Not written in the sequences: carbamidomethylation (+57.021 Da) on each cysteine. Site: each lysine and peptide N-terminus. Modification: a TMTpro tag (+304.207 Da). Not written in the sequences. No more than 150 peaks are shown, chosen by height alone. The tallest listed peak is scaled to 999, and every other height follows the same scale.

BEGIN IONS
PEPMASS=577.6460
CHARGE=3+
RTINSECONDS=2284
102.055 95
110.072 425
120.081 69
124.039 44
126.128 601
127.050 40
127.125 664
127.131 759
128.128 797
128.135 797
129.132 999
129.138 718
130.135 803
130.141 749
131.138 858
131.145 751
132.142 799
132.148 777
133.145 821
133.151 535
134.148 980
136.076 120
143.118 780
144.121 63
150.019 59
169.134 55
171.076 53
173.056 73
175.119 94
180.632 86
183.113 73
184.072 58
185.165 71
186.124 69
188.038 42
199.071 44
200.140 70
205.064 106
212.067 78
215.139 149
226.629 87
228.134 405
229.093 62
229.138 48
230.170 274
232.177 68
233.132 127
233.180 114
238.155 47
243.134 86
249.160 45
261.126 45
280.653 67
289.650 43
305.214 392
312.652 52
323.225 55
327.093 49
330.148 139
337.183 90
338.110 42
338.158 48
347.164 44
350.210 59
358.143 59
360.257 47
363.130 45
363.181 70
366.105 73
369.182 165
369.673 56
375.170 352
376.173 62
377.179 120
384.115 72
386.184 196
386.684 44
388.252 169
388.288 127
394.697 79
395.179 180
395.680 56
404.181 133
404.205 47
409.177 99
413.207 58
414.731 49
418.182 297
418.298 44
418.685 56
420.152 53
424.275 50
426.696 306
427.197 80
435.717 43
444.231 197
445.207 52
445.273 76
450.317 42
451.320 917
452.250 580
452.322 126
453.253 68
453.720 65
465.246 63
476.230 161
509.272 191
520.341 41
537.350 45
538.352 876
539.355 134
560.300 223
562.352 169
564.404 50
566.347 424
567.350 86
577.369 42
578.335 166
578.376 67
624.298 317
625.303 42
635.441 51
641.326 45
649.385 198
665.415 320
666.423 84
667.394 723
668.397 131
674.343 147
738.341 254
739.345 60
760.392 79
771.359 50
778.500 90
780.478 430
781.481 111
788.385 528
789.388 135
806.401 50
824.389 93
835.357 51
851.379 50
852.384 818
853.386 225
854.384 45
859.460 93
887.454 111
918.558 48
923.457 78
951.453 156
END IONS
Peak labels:
reporter 129.132
reporter 134.148
y1 451.320
y2 538.352
reporter 131.138
reporter 133.145
b5 852.384
reporter 130.135
reporter 132.142
reporter 128.128
reporter 128.135
reporter 132.148
reporter 127.131
reporter 131.145
reporter 130.141
y3 667.394
reporter 129.138
reporter 127.125
reporter 126.128
b1 452.250
reporter 133.151
b5-CH4SO 788.385
y4 780.478
whole tag 305.214
b3 624.298
b4 738.341
b5 iso1 853.386
b3-CH4SO 560.300
y3-H2O 649.385
b2 509.272
b6 951.453
b4-CH4SO 674.343
b5-CH4SO iso1 789.388
y2 iso1 539.355
y3 iso1 668.397
y1 iso1 452.322
b6-CH4SO 887.454
y4 iso1 781.481
E immonium 102.055
a5 824.389
a6 923.457
b2-CH4SO 445.273
b1 iso1 453.253
b4 iso1 739.345
b5-NH3 835.357
b5 iso2 854.384
b3 iso1 625.303
y2-H2O 520.341
Sequences that fit:
1. M[Oxidation]GDNNVIESK, 0.99
Mods: oxidation on M1; Molecular formula: C60[13C]14H125N15[15N]4O25S; Calculated mass: 1729.9166 Da; Precursor error: -0.2 ppm; Intensity explained: 66%; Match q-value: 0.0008; Species: Homo sapiens; Observed mass: 1729.916 Da; Order taken from the database: none

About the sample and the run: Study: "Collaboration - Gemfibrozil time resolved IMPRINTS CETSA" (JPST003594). The sample material stems from Homo sapiens. Sample details: strain: PC3; fraction: 5. The digesting enzyme was trypsin. The fragmentation method was HCD, and the measurements were made on Q Exactive.